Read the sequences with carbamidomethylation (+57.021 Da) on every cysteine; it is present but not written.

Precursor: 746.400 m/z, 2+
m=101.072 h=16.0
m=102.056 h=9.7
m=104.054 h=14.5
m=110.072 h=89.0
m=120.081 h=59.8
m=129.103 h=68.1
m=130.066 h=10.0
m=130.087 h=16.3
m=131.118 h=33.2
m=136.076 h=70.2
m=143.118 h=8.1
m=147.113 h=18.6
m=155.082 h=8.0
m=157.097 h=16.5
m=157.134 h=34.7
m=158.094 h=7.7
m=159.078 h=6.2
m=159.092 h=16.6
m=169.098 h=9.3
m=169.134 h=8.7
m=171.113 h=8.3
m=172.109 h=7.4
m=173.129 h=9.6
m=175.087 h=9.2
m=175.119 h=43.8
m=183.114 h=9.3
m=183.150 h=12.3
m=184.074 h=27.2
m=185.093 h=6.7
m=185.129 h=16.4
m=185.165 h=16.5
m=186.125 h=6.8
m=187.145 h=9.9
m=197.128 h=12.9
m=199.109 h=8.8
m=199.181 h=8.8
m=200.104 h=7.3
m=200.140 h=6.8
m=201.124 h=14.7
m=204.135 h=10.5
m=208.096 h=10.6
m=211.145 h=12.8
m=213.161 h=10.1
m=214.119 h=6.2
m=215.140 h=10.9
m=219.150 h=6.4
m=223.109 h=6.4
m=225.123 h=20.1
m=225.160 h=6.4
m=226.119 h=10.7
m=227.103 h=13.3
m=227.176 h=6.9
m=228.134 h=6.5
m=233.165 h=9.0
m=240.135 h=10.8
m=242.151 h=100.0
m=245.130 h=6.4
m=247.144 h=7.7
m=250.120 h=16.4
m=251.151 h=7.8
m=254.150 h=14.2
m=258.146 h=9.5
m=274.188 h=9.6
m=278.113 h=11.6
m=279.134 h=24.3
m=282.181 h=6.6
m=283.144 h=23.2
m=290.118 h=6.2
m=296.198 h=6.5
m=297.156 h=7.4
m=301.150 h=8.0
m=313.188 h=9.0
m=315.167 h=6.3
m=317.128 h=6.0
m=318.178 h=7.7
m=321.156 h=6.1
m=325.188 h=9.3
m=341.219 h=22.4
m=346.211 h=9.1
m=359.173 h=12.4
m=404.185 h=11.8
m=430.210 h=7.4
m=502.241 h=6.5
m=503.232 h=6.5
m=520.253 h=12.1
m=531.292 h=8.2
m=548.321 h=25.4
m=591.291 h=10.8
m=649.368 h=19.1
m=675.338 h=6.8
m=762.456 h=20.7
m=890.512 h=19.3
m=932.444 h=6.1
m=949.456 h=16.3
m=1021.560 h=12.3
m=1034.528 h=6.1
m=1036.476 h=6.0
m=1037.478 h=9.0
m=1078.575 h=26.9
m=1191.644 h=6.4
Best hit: GVGSLGMQLTPLYR
ID confidence: 0.99
Other possibilities: none in contention
Elemental formula: C66H110N18O19S | Theoretical neutral mass: 1490.7915 Da | Cleavages seen: 10 of 13 | Taxon: Neurospora crassa
Fragment annotation:
Y immonium 136.076
a(2) 129.103
y(1) 175.119
y(9) 1078.575
y(4) 548.321
b(4)-18 283.144
y(6) 762.456
y(7) 890.512
y(5) 649.368
b(2) 157.097
Q immonium 101.072
M immonium 104.054
y(8) 1021.560
int GSL-18 240.135
int GSL 258.146
y(4)-17 531.292
b(4) 301.150
y(1)-17 158.094
int LGMQ 430.210
a(3) 186.125
int GSLG 315.167
b(3) 214.119
y(2)-17 321.156
int GMQ 317.128

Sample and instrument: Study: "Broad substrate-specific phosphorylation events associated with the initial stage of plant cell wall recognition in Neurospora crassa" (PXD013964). The sample comes from Neurospora crassa. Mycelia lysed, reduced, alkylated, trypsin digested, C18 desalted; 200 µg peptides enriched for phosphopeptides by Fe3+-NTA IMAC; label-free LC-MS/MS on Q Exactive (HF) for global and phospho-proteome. Recorded for this sample: strain: FGSC 2489; genotype: wild type; medium: Vogel's salts, pre-grown on 2% sucrose; treatment: cellobiose; dose: 0.5%; time: 2 minute. Proteolytic enzyme: trypsin.